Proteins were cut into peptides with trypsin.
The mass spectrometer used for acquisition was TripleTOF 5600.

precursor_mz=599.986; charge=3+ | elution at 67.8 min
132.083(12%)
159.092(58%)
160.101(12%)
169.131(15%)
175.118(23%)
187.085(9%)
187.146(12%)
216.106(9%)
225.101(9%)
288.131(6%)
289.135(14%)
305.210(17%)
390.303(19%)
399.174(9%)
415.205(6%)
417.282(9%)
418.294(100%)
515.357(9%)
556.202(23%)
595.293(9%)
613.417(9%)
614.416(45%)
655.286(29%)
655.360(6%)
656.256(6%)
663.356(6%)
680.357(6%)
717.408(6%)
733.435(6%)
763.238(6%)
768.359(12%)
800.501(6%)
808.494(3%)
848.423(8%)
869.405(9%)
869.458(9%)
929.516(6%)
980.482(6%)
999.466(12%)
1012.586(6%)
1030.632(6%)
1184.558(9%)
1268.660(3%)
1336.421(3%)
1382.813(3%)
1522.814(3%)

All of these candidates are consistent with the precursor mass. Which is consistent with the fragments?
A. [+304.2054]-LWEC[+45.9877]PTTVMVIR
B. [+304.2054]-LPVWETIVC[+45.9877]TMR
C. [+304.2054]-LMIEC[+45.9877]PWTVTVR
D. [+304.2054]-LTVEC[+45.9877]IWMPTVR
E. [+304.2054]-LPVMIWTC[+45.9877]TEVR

The answer is B. b and y ions that find a matching peak: 2 for A, 9 for B, 2 for C, 2 for D and 4 for E.

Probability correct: 0.99
Ions assigned: {"y1": 175.118, "y4": 556.202, "y5": 655.286, "y6": 768.359, "y7": 869.405, "b1": 418.294, "b2": 515.357, "b3": 614.416, "b4": 800.501, "y2-NH3": 289.135, "b6-H2O": 1012.586, "a1": 390.303, "imm(W)": 159.092}